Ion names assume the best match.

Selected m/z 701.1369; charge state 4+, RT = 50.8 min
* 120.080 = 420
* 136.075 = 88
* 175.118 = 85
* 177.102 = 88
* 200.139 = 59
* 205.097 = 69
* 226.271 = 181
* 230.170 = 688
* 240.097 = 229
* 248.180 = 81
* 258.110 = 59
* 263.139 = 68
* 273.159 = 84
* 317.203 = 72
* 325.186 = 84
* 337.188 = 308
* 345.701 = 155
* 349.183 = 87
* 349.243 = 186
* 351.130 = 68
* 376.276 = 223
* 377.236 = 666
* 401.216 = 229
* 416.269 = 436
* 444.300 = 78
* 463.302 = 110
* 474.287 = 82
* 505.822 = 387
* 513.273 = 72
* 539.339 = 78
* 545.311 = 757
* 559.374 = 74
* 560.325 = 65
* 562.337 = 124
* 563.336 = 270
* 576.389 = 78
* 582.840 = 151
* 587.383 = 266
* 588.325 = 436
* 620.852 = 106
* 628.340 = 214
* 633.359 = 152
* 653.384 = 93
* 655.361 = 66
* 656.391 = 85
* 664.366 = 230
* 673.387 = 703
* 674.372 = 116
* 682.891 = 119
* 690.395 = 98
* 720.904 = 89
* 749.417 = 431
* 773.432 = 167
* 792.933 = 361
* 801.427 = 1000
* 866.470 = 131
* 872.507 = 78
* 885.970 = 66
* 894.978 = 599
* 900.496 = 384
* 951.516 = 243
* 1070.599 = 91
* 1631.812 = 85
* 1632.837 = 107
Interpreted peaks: y1 +K[TMT6plex] at 376.276 | y2 +Y at 539.339 | y3 +N at 653.384 | y4^2+ +K[TMT6plex] at 505.822 | y5^2+ +D at 563.336 | y6^2+ +D at 620.852 | y7^2+ +S at 664.366 | y8^2+ +L at 720.904 | y9^2+ +G at 749.417 | y10^2+ +S at 792.933 | y11^2+ +F at 866.470 | y12^2+ +G at 894.978 | y13^2+ +I at 951.516 | b1 +[TMT6plex]-S at 317.203 | b2 +V at 416.269 | b3 +E at 545.311 | b5 +QQ at 801.427 | b6 +V at 900.496 | b8 +IG at 1070.599 | y12-H2O^2+ at 885.970 | b4-H2O at 655.361 | a5 at 773.432 | a6 at 872.507 | internal GF-CO at 177.102 | internal GF at 205.097 | internal EQ-H2O at 240.097 | internal EQ at 258.110 | Imm-F at 120.080 | Imm-Y at 136.075 | cleaved tag at 230.170
ID: [TMT6plex]-SVEQQVIGFSGLSDDK[TMT6plex]NYK[TMT6plex] (prob. 0.99)
Modifications: a TMT 6/10/11-plex tag on the N-terminus, a TMT 6/10/11-plex tag on K16 and a TMT 6/10/11-plex tag on K19
Precursor error: -1.1 ppm
Share of listed intensity explained: 59%
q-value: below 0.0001
Species: Homo sapiens
Order taken from the database: none

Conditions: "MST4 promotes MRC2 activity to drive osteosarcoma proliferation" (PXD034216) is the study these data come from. Species sampled: Homo sapiens. Recorded for this sample: strain: SaOS-2; material: osteosarcoma cells; tmt mix: MST4 overexpression and empty vector control, three replicates each. Enzyme: trypsin. Measured on Orbitrap Fusion (HCD).